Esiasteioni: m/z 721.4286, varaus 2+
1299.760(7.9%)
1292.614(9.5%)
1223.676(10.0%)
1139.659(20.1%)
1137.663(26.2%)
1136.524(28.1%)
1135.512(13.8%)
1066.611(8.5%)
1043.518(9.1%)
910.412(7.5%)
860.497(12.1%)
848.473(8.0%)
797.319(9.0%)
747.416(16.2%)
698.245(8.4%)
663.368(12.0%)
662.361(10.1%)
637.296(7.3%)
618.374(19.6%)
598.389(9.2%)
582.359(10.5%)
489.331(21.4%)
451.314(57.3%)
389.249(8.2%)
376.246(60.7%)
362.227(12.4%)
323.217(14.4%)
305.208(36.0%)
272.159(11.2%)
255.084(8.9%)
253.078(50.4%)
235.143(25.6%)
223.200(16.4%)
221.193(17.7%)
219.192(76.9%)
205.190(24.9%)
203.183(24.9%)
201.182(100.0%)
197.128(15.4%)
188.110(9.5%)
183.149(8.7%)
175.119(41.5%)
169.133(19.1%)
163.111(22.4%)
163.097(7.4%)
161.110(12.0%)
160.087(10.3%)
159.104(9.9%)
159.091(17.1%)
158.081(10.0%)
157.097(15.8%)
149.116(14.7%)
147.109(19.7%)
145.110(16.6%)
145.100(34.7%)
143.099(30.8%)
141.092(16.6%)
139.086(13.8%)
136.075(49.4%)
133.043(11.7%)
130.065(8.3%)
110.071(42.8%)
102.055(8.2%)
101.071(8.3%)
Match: [iTRAQ8plex]-AIEELMK[iTRAQ8plex]
Reliability: 65%
Not ruled out: [iTRAQ8plex]-ALEELMK[iTRAQ8plex] (confidence 35%)
Precursor neutral mass: 1440.843 Da
Matched peaks (first sequence):
376.25: b1+
451.31: y1+
489.33: b2+
618.37: b3+
747.42: b4+
860.50: b5+
582.36: y2+
1066.61: y6+
102.06: immonium E

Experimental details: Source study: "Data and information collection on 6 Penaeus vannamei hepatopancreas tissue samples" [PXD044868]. The sample was obtained from Penaeus vannamei. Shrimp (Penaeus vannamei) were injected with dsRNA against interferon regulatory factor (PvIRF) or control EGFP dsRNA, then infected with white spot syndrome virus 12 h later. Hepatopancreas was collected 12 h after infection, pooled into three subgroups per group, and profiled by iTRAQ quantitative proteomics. Recorded for this sample: material: hepatopancreas; treatment: white spot syndrome virus infection; time: 12 h post infection. Digestion: trypsin. Instrument: Q Exactive HF.